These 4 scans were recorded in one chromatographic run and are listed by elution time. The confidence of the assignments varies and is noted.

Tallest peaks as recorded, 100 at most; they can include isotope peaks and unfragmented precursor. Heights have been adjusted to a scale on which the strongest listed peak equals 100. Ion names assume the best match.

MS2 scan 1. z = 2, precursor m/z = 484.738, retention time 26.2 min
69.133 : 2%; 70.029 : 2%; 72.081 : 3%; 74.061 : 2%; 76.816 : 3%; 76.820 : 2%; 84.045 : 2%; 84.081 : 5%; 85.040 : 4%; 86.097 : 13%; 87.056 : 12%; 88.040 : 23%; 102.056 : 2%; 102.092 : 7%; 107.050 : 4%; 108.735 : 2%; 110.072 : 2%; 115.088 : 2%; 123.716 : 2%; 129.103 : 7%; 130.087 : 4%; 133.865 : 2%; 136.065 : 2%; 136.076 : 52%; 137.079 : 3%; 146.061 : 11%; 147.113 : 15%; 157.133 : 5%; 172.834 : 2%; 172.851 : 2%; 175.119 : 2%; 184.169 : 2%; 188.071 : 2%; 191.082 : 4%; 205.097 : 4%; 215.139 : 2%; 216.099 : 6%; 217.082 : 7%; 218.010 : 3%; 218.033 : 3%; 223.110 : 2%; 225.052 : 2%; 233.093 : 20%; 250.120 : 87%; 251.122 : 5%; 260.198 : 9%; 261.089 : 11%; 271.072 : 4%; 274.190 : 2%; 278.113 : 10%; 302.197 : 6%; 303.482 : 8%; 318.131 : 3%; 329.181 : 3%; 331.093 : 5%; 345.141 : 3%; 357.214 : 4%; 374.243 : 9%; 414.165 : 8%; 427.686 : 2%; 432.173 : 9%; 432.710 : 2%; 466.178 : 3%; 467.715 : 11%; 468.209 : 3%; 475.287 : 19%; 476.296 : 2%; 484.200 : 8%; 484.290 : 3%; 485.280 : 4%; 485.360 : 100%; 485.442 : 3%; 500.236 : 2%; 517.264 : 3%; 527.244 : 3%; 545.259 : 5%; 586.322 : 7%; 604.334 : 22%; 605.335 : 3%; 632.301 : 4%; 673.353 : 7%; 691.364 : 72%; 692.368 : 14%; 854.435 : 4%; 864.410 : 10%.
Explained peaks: {"147.11": "y1", "260.20": "y2", "374.24": "y3", "475.29": "y4", "604.33": "y5", "691.36": "y6", "854.44": "y7", "278.11": "b2", "129.10": "y1-H2O", "130.09": "y1-NH3", "357.21": "y3-NH3", "586.32": "y5-H2O", "673.35": "y6-H2O", "261.09": "b2-NH3", "87.06": "a1", "250.12": "a2", "216.10": "internal TN", "217.08": "internal SE", "318.13": "internal SET", "329.18": "internal TNI", "345.14": "internal ETN", "432.17": "internal SETN", "74.06": "Imm-T", "84.05": "Imm-E-H2O", "84.08": "Imm-K-NH3", "86.10": "Imm-L/I", "102.06": "Imm-E", "136.08": "Imm-Y", "137.08": "Imm-Y 13C", "251.12": "a2 13C", "605.34": "y5 13C", "692.37": "y6 13C"}
Best hit: NYSETNIK
Estimated confidence: 99%
Calculated mass: 967.4611 Da
Bond coverage: 7 of 7
Protein's organism: Drosophila melanogaster
Order taken from the database: none

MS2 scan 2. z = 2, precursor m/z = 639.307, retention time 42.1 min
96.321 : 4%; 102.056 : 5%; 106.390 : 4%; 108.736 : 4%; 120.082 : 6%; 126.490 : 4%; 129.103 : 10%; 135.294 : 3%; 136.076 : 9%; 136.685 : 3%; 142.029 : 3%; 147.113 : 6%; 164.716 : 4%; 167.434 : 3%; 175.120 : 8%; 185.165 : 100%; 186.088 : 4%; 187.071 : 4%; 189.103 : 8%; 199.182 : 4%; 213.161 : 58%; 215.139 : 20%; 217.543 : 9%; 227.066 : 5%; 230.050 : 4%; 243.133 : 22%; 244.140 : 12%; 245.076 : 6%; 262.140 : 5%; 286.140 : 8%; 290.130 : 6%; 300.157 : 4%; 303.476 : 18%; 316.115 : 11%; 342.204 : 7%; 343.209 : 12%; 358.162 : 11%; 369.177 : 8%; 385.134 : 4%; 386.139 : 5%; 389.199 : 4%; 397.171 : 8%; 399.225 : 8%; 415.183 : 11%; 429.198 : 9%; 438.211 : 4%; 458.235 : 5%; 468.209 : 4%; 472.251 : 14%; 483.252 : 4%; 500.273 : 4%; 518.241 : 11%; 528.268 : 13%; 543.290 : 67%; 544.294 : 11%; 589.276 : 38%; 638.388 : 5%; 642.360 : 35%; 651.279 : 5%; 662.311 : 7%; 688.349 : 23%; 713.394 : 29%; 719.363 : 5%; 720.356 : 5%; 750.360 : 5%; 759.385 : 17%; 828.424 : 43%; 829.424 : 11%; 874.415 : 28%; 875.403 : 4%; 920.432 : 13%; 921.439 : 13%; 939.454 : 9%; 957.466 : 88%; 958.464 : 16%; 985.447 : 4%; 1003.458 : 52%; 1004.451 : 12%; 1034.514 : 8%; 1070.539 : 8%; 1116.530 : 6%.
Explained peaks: {"147.11": "y1", "518.24": "y9²⁺", "243.13": "b2", "358.16": "b3", "429.20": "b4", "528.27": "b5", "129.10": "y1-H2O", "102.06": "a1", "215.14": "a2", "500.27": "a5"}
Best hit: ELDAVAC[+58.0055]KENK
Estimated confidence: 50%
Other contenders: none of these, probability 50%

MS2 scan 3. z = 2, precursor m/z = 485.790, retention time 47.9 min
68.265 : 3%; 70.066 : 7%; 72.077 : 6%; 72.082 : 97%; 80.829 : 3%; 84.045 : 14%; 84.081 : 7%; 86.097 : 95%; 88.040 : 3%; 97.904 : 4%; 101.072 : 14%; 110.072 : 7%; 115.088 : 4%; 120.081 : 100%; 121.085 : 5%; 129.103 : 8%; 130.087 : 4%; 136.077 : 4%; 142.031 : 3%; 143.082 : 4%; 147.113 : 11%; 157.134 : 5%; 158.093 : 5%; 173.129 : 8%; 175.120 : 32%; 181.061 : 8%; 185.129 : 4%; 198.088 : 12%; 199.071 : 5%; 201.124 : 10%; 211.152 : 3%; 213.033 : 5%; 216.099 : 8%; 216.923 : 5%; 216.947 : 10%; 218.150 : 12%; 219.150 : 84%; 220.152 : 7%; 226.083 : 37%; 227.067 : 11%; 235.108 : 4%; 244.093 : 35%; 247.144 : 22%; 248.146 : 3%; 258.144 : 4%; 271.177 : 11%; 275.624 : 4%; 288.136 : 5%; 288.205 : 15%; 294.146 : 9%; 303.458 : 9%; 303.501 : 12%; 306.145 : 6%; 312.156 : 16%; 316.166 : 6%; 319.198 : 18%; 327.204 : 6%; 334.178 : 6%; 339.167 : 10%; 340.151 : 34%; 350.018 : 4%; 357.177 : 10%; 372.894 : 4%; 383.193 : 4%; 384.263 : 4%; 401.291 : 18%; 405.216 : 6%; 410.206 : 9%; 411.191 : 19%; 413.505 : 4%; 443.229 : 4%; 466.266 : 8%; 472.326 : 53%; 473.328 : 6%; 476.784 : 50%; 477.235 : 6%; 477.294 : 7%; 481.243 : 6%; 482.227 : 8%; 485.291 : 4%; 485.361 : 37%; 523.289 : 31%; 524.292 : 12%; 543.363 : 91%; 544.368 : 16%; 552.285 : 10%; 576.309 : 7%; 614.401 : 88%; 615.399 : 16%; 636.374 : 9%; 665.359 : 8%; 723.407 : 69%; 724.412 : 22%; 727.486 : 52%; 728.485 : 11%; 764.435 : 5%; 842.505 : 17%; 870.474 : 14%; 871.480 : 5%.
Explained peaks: {"175.12": "y1", "288.21": "y2", "401.29": "y3", "472.33": "y4", "543.36": "y5", "614.40": "y6", "727.49": "y7", "842.51": "y8", "244.09": "b2", "357.18": "b3", "158.09": "y1-NH3", "271.18": "y2-NH3", "384.26": "y3-NH3", "226.08": "b2-H2O", "227.07": "b2-NH3", "339.17": "b3-H2O", "340.15": "b3-NH3", "410.21": "b4-H2O", "411.19": "b4-NH3", "481.24": "b5-H2O", "482.23": "b5-NH3", "552.29": "b6-H2O", "665.36": "b7-H2O", "101.07": "a1", "216.10": "a2", "476.78": "precursor-H2O²⁺", "115.09": "internal AA-CO", "143.08": "internal AA", "157.13": "internal LA-CO", "185.13": "internal LA", "327.20": "internal LAAA", "84.05": "Imm-Q-NH3", "86.10": "Imm-L/I", "88.04": "Imm-D", "473.33": "y4 13C", "544.37": "y5 13C", "615.40": "y6 13C", "728.49": "y7 13C"}
Best hit: QDLAAAILR
Estimated confidence: 99%
Calculated mass: 969.5607 Da
Bond coverage: 8 of 8
Protein's organism: Drosophila melanogaster
Order taken from the database: none

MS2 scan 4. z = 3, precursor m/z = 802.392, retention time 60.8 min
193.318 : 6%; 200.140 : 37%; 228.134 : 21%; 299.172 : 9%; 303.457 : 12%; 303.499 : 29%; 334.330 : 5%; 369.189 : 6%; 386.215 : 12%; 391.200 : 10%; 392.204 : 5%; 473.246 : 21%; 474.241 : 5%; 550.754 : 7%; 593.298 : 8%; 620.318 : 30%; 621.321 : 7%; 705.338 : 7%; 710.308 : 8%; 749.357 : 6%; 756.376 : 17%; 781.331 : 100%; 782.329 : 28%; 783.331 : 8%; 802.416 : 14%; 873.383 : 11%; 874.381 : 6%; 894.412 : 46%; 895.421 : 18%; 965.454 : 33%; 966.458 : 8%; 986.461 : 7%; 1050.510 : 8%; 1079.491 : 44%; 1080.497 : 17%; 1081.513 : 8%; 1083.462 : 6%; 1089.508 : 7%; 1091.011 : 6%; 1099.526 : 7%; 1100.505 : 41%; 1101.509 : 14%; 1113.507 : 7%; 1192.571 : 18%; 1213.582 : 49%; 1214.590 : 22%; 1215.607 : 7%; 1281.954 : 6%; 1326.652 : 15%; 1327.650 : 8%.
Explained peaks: {"386.22": "y3", "473.25": "y4", "620.32": "y5", "781.33": "y6", "894.41": "y7", "965.45": "y8", "1079.49": "y9", "1192.57": "y10", "1089.51": "y18²⁺", "228.13": "b2", "391.20": "b3", "1100.51": "b9", "550.75": "b9²⁺", "1213.58": "b10", "1326.65": "b11", "756.38": "b13²⁺", "369.19": "y3-NH3", "474.24": "b4-H2O", "1083.46": "b9-NH3", "200.14": "a2", "299.17": "internal INA", "392.20": "b3 13C", "621.32": "y5 13C", "782.33": "y6 13C", "783.33": "y6 13C2", "895.42": "y7 13C", "966.46": "y8 13C", "1080.50": "y9 13C", "1101.51": "b9 13C", "1214.59": "b10 13C", "1327.65": "b11 13C"}
Best hit: NLYTLEHNDIINALC[+58.0055]FSPNR
Estimated confidence: 90%
Protein's organism: Drosophila melanogaster

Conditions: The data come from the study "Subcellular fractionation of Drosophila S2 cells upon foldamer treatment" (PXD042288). Derived from Drosophila melanogaster. Experimental condition: material: cultured cells; medium: Schneider's Drosophila medium; time: 48 h. The sample was digested using trypsin. Data were collected with HCD fragmentation on Q Exactive HF.